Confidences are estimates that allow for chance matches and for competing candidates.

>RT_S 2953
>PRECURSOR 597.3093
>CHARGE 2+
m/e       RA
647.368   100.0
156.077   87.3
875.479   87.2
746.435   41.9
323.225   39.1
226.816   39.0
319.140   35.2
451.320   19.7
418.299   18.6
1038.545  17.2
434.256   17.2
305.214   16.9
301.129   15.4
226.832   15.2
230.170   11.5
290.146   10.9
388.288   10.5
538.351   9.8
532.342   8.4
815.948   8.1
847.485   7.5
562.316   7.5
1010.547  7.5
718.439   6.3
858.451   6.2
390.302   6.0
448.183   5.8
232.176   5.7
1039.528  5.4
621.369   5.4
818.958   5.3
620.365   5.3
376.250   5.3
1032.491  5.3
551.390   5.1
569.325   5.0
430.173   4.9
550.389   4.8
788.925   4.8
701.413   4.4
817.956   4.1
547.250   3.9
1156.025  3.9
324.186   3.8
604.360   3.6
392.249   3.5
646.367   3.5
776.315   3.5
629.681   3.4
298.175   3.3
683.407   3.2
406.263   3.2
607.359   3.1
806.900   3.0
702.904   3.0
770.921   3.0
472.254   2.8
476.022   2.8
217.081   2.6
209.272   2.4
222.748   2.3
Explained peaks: y1 156.077; y2 319.140; y3 448.183; y4 547.250; y6 776.315; b1 418.299; b2 532.342; b3 647.368; b4 746.435; b5 875.479; b6 1038.545; y2-18 301.129; y3-18 430.173; b5-17 858.451; a1 390.302; a4 718.439; a5 847.485; a6 1010.547; tag ion 305.214
Peptide candidates:
1) [+304.2071]-LNDVEYH - high
Modified residues: a TMTpro tag on the N-terminus | Calculated monoisotopic mass: 1192.6049 Da | Intensity explained: 61% | Backbone bonds with an ion: 6 of 6 | Precursor neutral mass: 1192.604 Da | Cleavage: one end was not made by the enzyme

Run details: The digesting enzyme was trypsin. MS used: Orbitrap Fusion Lumos.